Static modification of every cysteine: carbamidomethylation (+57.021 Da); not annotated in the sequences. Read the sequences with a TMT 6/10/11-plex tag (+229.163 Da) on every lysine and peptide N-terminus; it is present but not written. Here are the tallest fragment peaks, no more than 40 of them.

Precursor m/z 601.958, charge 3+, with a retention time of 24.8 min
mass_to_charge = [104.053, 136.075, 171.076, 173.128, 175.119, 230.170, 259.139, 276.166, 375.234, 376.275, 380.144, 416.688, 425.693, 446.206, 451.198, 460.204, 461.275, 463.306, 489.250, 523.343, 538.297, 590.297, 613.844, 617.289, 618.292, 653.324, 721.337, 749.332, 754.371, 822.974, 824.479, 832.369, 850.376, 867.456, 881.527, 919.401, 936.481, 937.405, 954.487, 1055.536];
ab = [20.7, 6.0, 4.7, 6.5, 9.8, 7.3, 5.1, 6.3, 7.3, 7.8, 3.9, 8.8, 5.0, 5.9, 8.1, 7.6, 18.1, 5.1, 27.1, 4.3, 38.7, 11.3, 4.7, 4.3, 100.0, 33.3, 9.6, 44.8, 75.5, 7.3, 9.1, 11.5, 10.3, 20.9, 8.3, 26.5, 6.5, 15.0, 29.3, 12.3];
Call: SGDEMTSLTDYVTR (prob. 99%)
Formula: C72[13C]4H123N18[15N]O29S; Calculated monoisotopic mass: 1802.8559 Da; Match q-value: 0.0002; Precursor neutral mass: 1802.852 Da; Order not fixed by the main ion series: S1-D3
Ion assignments: 175.12: y1, 276.17: y2, 375.23: y3, 538.30: y4, 653.32: y5, 754.37: y6, 867.46: y7, 954.49: y8, 1055.54: y9, 489.25: b3, 618.29: b4, 749.33: b5, 850.38: b6, 937.41: b7, 259.14: y2-NH3, 936.48: y8-H2O, 832.37: b6-H2O, 919.40: b7-H2O, 590.30: a4, 721.34: a5, 380.14: TDY internal, 104.05: immonium M, 136.08: immonium Y, 230.17: whole tag

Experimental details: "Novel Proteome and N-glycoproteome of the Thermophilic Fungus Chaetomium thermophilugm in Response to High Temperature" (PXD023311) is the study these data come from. The analysed material came from Thermochaetoides thermophila. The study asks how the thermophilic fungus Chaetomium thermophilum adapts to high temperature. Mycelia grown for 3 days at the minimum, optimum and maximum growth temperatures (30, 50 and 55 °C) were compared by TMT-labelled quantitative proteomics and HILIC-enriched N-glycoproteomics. Recorded for this sample: strain: CGMCC 3.17990; material: mycelium; medium: CCM medium; time: 3 days growth; temperature: 30, 50 and 55 °C mixed in one TMT set; fraction: 10. Proteins were cut into peptides with trypsin. Mass spectrometer Q Exactive Plus, fragmentation HCD.